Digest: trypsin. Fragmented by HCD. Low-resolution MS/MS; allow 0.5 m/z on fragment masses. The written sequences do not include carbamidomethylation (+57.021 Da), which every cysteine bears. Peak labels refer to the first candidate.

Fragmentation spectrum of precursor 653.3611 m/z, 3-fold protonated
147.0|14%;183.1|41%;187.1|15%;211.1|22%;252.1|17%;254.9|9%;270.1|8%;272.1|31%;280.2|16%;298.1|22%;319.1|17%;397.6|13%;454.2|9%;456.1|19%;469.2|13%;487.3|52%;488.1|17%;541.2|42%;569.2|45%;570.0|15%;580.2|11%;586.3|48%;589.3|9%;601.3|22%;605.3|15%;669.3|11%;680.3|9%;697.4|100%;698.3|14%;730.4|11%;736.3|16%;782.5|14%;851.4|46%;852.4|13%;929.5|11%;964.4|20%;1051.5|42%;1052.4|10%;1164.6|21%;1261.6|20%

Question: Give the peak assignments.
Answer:
147.0,y1
319.1,y3
487.3,y5
601.3,y6
851.4,y8
964.4,y9
1051.5,y10
1164.6,y11
1261.6,y12
272.1,b2
456.1,b4
569.2,b5
697.4,b6
397.6,b7++
454.2,b8++
736.3,b13++
469.2,y5-H2O
680.3,b6-NH3
589.3,b11-NH3++ or b11-H2O++
488.1,y5 isotope
570.0,b5 isotope
698.3,b6 isotope
852.4,y8 isotope
1052.4,y10 isotope

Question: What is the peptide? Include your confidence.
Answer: RDPSLKPLSISYNPATAK 99%